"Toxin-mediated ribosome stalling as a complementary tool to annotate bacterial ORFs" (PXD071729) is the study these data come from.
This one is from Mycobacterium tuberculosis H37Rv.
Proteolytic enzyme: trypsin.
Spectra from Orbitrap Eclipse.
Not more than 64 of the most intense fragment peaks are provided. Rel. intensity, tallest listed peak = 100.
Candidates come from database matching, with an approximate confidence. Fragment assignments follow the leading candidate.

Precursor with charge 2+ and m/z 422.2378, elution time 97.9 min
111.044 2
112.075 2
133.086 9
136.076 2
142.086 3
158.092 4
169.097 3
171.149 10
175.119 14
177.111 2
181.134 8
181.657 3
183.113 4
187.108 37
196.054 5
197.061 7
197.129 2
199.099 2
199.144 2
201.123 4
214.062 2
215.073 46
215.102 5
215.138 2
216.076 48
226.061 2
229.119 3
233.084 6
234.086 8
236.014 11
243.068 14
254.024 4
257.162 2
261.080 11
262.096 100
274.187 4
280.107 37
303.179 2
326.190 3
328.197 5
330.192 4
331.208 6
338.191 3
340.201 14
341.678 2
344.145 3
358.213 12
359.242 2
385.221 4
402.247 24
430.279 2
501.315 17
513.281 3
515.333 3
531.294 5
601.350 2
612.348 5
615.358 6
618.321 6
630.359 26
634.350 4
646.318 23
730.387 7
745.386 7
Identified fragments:
  175.119 y1
  359.242 y3
  430.279 y4
  501.315 y5
  615.358 y6
  730.387 y7
  229.119 b2
  158.092 y1-NH3
  201.123 a2
Plausible peptides:
#1 IDNAAAIR (confidence 90%)
Chemical formula: C35H62N12O12; Monoisotopic mass: 842.4610 Da; Intensity explained: 9%; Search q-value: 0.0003; From protein: Uncharacterized protein Rv0647c (Rv0647c, P9WQI1); Observed mass: 842.461 Da; Stretches of unproven order: A6-I7
Probable second peptide in the scan: VVDELNR, charge 2, m/z 422.73; its peaks: b2 199.144, y3 402.247, y4 531.294, y5 646.318, y6 745.386